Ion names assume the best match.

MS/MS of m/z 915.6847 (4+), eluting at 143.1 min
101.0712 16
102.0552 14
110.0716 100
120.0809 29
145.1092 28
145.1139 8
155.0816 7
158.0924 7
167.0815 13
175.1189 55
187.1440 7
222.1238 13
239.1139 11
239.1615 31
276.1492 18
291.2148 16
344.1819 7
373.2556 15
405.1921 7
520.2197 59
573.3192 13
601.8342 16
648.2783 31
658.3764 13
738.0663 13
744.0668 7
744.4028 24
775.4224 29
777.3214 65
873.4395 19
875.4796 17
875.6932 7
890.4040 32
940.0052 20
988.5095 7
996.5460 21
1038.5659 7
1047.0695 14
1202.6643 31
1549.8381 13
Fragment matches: 175.12 is y1 +R | 373.26 is y3 +VV | 744.40 is y6 +NQE | 873.44 is y7 +E | 573.32 is y8^2 +K[iTRAQ4plex] | 1202.66 is y9 +G | 601.83 is y9^2 | 658.38 is y10^2 +L | 1549.84 is y12 +SF | 775.42 is y12^2 | 875.48 is y14^2 +TV | 940.01 is y15^2 +E | 996.55 is y16^2 +L | 1047.07 is y17^2 +T | 744.07 is y18^3 +H | 276.15 is b1 +[iTRAQ4plex]-M | 405.19 is b2 +E | 520.22 is b3 +D | 648.28 is b4 +Q | 777.32 is b5 +E | 890.40 is b6 +L | 158.09 is y1-17 | 1038.57 is y17-17^2 | 239.11 is int HT | 344.18 is int TLE | 101.07 is immonium Q | 102.06 is immonium E | 110.07 is immonium H | 120.08 is immonium F | 145.11 is tag ion
Possible sequences:
#1 [iTRAQ4plex]-MEDQELM[Oxidation]S[Phospho]PEHTLETVSFLGK[iTRAQ4plex]ENQEVVR - confident, 98%
Calculated monoisotopic mass: 3658.7140 Da
Mass error: -1.2 ppm
Share of listed intensity explained: 86%
Cleavages seen: 19 of 27
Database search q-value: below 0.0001
From protein: Nestin (Nes, Q6P5H2)
Residues: 616-643
Measured neutral mass: 3658.710 Da

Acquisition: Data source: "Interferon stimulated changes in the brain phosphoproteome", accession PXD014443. The sample was sourced from Mus musculus. Sample conditions: material: primary astrocytes; extract: singly phosphorylated peptides; fraction: 2. The enzyme used for digestion was trypsin. Acquisition was done on Q Exactive.